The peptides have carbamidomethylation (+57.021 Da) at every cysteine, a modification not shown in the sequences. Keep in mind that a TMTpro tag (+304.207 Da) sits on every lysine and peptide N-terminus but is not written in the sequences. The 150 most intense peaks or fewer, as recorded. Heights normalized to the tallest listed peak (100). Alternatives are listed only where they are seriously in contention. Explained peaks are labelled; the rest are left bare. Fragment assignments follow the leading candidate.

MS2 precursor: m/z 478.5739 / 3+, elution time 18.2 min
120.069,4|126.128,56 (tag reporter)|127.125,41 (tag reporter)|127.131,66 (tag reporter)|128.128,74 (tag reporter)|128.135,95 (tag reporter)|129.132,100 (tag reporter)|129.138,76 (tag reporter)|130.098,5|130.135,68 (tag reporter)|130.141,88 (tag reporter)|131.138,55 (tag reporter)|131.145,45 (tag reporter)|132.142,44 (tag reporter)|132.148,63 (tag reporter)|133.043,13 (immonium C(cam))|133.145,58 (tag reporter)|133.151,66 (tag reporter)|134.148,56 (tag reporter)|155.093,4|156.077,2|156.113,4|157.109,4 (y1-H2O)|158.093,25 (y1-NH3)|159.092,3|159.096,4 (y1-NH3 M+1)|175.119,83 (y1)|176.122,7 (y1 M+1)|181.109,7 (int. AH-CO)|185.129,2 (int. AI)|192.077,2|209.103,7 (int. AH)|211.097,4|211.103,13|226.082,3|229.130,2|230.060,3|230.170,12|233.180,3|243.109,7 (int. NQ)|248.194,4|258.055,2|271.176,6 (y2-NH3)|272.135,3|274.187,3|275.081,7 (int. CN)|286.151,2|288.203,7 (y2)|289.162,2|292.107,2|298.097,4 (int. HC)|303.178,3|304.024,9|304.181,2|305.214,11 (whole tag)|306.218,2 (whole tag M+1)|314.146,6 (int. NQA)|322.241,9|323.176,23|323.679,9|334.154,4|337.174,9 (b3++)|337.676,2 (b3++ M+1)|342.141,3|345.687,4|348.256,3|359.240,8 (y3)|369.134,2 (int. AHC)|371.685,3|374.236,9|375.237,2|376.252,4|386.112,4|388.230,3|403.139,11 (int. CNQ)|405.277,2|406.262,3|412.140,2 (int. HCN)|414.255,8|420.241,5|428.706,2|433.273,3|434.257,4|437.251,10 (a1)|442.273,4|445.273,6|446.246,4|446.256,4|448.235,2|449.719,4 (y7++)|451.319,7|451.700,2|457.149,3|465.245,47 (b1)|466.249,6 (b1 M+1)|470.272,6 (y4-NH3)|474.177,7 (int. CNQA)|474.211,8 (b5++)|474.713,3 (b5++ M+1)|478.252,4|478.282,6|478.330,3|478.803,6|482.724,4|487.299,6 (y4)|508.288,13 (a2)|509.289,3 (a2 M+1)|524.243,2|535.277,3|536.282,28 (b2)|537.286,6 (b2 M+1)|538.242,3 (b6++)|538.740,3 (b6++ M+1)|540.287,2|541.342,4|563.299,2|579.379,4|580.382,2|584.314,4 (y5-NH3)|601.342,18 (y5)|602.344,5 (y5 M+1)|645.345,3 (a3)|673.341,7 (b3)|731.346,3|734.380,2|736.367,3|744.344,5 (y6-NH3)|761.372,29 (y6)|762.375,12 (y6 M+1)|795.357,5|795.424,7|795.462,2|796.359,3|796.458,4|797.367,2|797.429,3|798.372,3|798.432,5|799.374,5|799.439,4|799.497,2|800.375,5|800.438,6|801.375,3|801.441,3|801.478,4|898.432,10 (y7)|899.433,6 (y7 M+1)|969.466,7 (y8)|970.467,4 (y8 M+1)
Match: CAHCNQAIR
Confidence: secure
Mods: only the fixed ones
Mass error: +0.7 ppm
Backbone bonds with an ion: 8 of 8
Cleavage: one end was not made by the enzyme
Residues whose order the peaks leave open: none

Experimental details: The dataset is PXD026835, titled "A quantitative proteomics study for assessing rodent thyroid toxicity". Material from Rattus norvegicus was analysed. Sample details: strain: Wistar (RjHan:WI), male; material: liver; fraction: 2. Cleaved with trypsin. The measurements used Q Exactive HF as the mass spectrometer and HCD for fragmentation.